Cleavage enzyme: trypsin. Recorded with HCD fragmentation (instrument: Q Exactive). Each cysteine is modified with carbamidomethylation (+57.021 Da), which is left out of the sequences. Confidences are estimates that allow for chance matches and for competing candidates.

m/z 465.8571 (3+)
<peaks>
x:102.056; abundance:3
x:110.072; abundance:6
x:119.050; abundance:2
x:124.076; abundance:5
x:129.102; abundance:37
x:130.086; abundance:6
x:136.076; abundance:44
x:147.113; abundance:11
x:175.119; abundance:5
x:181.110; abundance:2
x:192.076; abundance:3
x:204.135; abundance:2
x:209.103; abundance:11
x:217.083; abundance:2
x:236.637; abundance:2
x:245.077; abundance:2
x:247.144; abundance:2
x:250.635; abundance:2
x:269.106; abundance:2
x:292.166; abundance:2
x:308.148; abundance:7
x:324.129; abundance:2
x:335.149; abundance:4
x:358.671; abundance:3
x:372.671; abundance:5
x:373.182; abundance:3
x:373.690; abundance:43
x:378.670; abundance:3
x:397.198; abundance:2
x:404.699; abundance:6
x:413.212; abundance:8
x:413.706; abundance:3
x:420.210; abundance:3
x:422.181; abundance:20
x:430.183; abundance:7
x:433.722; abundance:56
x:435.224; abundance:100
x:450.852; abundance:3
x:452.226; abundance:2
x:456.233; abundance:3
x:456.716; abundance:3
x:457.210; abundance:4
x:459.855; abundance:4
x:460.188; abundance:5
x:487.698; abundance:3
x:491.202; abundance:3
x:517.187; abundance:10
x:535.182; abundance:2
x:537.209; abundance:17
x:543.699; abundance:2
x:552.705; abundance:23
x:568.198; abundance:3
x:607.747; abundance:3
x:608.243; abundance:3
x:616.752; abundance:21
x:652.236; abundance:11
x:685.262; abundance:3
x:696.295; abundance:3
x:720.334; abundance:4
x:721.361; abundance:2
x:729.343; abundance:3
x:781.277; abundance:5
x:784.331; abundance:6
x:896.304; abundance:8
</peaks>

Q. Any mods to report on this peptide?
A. Yes. Reportable: deamidation on N8.

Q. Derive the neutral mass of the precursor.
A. 1394.549 Da, found by subtracting 1.00728 from the m/z and multiplying the difference by 3.

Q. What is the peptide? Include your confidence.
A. {"YKAHDEDN[+0.9840]SCR": "99%"}

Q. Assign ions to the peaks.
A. 102.056 = immonium E; 110.072 = immonium H; 136.076 = immonium Y; 175.119 = y_1+; 250.635 = b_4++; 269.106 = y_4++; 292.166 = b_2+; 308.148 = b_5++; 324.129 = internal AHD; 335.149 = y_2+; 372.671 = b_6++; 422.181 = y_3+; 430.183 = b_7++; 452.226 = internal KAHD; 459.855 = precursor-H2O+++; 460.188 = precursor-H2O+++ isotope; 487.698 = b_8++; 517.187 = y_8++; 537.209 = y_4+; 543.699 = y_9-H2O++; 552.705 = y_9++; 607.747 = y_10-H2O++; 608.243 = y_10-NH3++; 616.752 = y_10++; 652.236 = y_5+; 781.277 = y_6+; 896.304 = y_7+

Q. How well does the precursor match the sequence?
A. Computed m/z 465.8580, giving -1.9 ppm error.

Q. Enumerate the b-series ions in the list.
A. b2, b4, b5, b6, b7 and b8.

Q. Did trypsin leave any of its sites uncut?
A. 1: after K2.

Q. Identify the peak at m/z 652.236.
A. The ion y_5+ accounts for m/z 652.236: the last 5 residues (DNSCR), charge 1+.